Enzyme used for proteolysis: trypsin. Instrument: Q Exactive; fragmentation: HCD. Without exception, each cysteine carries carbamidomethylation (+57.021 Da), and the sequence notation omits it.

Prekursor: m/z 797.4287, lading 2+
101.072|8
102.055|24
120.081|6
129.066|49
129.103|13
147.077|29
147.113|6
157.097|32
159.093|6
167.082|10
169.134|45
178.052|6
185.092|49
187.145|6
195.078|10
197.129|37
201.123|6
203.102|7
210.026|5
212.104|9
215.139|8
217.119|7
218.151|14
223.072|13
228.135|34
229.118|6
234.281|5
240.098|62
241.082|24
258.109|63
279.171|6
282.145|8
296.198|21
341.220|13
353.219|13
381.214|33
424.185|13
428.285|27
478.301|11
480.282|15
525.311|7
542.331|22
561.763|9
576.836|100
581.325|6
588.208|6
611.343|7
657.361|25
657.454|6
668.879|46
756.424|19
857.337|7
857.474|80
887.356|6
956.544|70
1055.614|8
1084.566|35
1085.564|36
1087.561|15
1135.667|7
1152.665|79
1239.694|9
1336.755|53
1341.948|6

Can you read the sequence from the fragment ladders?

Given a precursor m/z of 797.4287 and a charge of 2+, the neutral mass equals 1592.843 Da.

y ions read from the C-terminal end; the starting point is water plus a proton (19.018):
y1 147.113: +128.095 = K
y2 218.151: +71.038 = A
y4 428.285: +210.134 = a gap consistent with L/I + P
y5 542.331: +114.046 = N
y6 657.361: +115.030 = D
y7 756.424: +99.063 = V
y8 857.474: +101.050 = T
y9 956.544: +99.070 = V
y10 1055.614: +99.070 = V
y11 1152.665: +97.051 = P
y12 1239.694: +87.029 = S
y13 1336.755: +97.061 = P
Gap from the last y ion to MH+: 257.10 = a gap consistent with C(+57.02) + P, or E + Q

Putting the steps together: [gap 257.10]PSPVVTVDN[gap 210.134]AK. This is not a full sequence.

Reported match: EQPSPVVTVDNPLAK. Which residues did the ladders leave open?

257.10 Da is EQ, whose residues add up to 257.101.
210.134 Da is PL, whose residues add up to 210.137.
The whole peptide comes to 1592.841 Da, against 1592.843 measured.

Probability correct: 0.99
Annotation:
101.072  imm Q
102.055  a1
129.103  y1-H2O
147.113  y1
157.097  int. PS-CO
167.082  int. PS-H2O
169.134  int. PV-CO
185.092  int. PS
197.129  int. PV
201.123  y2-NH3
212.104  int. NP
218.151  y2
240.098  b2-H2O
241.082  b2-NH3
258.109  b2
282.145  int. PSP
296.198  int. PVV
381.214  int. PSPV
424.185  b4-H2O
428.285  y4
480.282  int. PSPVV
542.331  y5
576.836  y11 2+
611.343  y12-H2O 2+
657.361  y6
668.879  y13 2+
756.424  y7
857.474  y8
956.544  y9
1055.614  y10
1152.665  y11
1239.694  y12
1336.755  y13